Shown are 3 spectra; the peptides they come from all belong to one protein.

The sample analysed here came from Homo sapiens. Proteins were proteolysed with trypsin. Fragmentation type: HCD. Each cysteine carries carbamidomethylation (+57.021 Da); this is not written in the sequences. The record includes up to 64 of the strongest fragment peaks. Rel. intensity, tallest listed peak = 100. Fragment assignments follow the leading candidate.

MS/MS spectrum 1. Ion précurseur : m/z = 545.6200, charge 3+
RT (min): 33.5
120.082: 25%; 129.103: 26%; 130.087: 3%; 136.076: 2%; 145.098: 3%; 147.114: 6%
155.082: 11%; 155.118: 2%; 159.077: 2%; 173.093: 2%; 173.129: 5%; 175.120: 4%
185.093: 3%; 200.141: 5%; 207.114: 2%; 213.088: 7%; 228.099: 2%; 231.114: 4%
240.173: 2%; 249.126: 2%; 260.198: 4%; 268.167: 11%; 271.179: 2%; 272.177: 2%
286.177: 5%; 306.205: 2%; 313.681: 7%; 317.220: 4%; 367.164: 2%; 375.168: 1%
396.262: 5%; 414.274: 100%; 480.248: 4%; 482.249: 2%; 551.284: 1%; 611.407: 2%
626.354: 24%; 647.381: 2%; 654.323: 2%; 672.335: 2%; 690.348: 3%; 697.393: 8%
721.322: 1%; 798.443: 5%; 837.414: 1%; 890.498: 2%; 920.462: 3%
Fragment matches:
- 147.11: y_1 +K
- 260.20: y_2 +L
- 317.22: y_3 +G
- 414.27: y_4 +P
- 626.35: y_6 +PD
- 313.68: y_6^2
- 697.39: y_7 +A
- 798.44: y_8 +T
- 200.14: b_2 +AK
- 271.18: b_3 +A
- 690.35: b_8
- 837.41: b_9 +F
- 129.10: y_1-18
- 130.09: y_1-17
- 396.26: y_4-18
- 672.34: b_8-18
- 145.10: internal TA-28
- 155.08: internal PG
- 159.08: internal AS
- 173.09: internal TA
- 185.09: internal PD-28
- 213.09: internal PD
- 231.11: internal FT-18
- 249.13: internal FT
- 268.17: internal PGL
- 367.16: internal PDPG
- 480.25: internal PDPGL
- 120.08: immonium F
Possible identities:
1) AKASSTGSFTAPDPGLK - 99%

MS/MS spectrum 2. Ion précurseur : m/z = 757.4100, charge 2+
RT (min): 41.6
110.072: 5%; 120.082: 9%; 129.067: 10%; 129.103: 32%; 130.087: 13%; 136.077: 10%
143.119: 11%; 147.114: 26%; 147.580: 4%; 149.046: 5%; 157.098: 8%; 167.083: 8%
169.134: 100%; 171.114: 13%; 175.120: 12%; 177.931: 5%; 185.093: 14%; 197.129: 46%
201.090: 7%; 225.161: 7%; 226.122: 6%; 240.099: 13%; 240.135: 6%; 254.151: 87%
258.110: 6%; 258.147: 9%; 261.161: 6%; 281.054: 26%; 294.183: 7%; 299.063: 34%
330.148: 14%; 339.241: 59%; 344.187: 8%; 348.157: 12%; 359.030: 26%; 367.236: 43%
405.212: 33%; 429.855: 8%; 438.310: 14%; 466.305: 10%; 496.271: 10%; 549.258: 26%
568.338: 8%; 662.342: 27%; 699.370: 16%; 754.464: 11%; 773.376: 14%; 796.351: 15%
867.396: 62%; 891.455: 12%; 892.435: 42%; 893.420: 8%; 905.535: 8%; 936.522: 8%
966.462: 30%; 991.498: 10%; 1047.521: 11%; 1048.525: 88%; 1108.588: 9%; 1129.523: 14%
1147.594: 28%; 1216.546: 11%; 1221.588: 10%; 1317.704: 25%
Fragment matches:
- 147.11: y_1 +K
- 549.26: y_5
- 662.34: y_6 +L
- 892.44: y_8 +TE
- 991.50: y_9 +V
- 1048.53: y_10 +G
- 1147.59: y_11 +V
- 1317.70: y_13 +GL
- 197.13: b_2 +PV
- 254.15: b_3 +G
- 367.24: b_4 +L
- 466.31: b_5 +V
- 129.10: y_1-18
- 130.09: y_1-17
- 258.15: y_2-18
- 773.38: y_7-18
- 169.13: a_2
- 339.24: a_4
- 438.31: a_5
- 143.12: internal GL-28
- 157.10: internal VG
- 171.11: internal GL
- 201.09: internal AQ[+0.9840]
- 344.19: internal TEL
Possible identities:
1) PVGLVGVTELSDAQ[+0.9840]K - 99%

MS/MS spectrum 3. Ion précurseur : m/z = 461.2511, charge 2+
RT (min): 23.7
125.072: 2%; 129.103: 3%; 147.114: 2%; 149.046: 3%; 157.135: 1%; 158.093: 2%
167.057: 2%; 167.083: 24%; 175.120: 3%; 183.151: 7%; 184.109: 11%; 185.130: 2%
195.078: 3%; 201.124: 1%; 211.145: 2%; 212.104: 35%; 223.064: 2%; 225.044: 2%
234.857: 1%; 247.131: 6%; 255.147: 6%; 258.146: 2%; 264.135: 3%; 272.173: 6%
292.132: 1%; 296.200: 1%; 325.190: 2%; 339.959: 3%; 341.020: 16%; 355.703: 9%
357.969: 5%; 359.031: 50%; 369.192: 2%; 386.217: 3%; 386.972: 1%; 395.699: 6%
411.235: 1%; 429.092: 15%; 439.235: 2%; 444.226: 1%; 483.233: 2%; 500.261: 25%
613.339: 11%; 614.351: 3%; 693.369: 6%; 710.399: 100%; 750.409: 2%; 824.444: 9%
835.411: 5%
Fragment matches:
- 175.12: y_1 +R
- 272.17: y_2 +P
- 386.22: y_3 +N
- 500.26: y_4 +N
- 710.40: y_6 +PL
- 355.70: y_6^2
- 824.44: y_7 +N
- 212.10: b_2 +PN
- 158.09: y_1-17
- 255.15: y_2-17
- 369.19: y_3-17
- 483.23: y_4-17
- 693.37: y_6-17
- 195.08: b_2-17
- 292.13: b_3-17
- 184.11: a_2
- 183.15: internal PL-28
- 211.15: internal PL
- 325.19: internal NPL
- 439.24: internal NPLN
Possible identities:
1) PNPLNNPR - 99%

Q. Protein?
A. SURP and G-patch domain-containing protein 1 (SUGP1, Q8IWZ8).

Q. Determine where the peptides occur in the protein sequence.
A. AKASSTGSFTAPDPGLK (319-335), PVGLVGVTELSDAQK (428-442), PNPLNNPR (634-641).

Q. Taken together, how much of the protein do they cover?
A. Sequence coverage: 40/645 residues, 6%.